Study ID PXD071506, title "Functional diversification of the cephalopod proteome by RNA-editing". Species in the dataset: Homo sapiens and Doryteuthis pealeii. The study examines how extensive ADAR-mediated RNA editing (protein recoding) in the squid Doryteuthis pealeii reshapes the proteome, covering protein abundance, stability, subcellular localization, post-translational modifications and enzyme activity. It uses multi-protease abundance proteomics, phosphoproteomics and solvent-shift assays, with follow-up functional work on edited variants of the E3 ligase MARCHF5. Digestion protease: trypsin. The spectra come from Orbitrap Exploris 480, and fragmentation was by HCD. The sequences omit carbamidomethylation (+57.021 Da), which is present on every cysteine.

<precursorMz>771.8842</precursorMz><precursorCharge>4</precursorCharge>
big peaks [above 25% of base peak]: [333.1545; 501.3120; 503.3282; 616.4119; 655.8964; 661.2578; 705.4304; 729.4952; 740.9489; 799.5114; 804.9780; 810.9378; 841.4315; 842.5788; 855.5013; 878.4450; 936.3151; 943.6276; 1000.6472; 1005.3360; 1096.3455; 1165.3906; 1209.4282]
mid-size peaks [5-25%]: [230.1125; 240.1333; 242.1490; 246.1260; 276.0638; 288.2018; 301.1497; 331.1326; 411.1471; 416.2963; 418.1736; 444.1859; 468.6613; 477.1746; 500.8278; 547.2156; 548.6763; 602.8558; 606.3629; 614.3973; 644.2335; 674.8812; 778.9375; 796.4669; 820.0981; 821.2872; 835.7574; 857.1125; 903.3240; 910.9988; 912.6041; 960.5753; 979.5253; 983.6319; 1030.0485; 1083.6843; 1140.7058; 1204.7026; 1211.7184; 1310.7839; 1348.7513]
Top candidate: DCLQGFQLTHS[Phospho]LGGGTGSGMGTLLISKIR [35%] / DCLQGFQLTHSLGGGTGS[Phospho]GMGTLLISKIR [20%] / DCLQGFQLTHSLGGGT[Phospho]GSGMGTLLISKIR [15%] / DCLQGFQLT[Phospho]HSLGGGTGSGMGTLLISKIR [10%] / none of these [20%]
Too few site-determining ions to place the modification firmly.
Explained peaks for the first candidate:
ion	m/z
b2	276.0638
y2	288.2018
int. QGF	333.1545
y3	416.2963
y9^2	500.8278
y4	503.3282
y5	616.4119
y6	729.4952
y7	842.5788
y8	943.6276
y9	1000.6472